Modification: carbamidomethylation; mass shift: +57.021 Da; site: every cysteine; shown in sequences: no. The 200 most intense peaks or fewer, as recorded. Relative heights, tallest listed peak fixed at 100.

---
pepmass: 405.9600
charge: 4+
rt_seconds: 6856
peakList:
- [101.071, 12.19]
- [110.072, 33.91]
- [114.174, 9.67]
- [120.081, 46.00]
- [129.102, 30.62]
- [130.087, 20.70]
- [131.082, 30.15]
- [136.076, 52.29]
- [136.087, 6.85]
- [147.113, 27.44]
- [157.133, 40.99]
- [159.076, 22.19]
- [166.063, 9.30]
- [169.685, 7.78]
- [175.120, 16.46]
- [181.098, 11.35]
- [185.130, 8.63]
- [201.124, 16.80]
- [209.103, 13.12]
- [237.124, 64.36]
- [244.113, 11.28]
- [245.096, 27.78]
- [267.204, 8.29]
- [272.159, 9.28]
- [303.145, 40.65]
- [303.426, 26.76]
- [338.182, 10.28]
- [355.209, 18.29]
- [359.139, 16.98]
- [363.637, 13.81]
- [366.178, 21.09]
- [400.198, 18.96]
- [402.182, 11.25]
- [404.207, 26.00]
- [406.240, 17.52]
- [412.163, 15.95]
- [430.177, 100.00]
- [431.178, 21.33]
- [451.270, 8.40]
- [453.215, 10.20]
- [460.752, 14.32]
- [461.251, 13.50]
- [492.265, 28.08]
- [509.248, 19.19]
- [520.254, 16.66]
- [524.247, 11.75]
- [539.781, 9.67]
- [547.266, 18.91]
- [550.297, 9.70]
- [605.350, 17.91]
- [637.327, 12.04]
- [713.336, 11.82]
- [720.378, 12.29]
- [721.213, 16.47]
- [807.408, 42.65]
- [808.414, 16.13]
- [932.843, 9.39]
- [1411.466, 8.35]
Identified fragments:
430.177 b4
807.408 y7
110.072 Imm-H
129.102 y1-H2O
492.265 y4
245.096 b2
147.113 y1
404.207 y7++
431.178 b4 M+1
366.178 b4-CH4SO
130.087 y1-NH3
355.209 y3
605.350 y5
359.139 b3
808.414 y7 M+1
412.163 b4-H2O
460.752 y8++
461.251 y8++ M+1
720.378 y6
637.327 b7-CH4SO
181.098 b2-CH4SO
402.182 a4
338.182 y3-NH3
539.781 y10++
272.159 internal ALS
First choice: M[Oxidation]PNALSALSDLHAHK
Est. probability: 85%
Other candidates: MP[Oxidation]NALSALSDLHAHK (confidence 15%)
Elemental formula: C69H113N21O22S
Precursor mass error: +1.2 ppm
Backbone bonds with an ion: 11 of 14
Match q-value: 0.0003
Neutral mass: 1619.811 Da
Stretches of unproven order: M1-P2, S6-A7, A13-H14

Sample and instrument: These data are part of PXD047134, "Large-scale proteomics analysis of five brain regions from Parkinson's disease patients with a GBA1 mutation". Sampled organism(s): Homo sapiens. Non-targeted proteomics of post-mortem brain tissue from Parkinson's disease patients with a GBA1 mutation, idiopathic Parkinson's disease patients and matched controls. The study asks how protein levels and pathways differ between these groups across five brain regions. Recorded for this sample: material: brain tissue; clinical group: idiopathic Parkinson's disease. Proteolysis: trypsin. MS2 spectra: HCD, acquired on Q Exactive HF.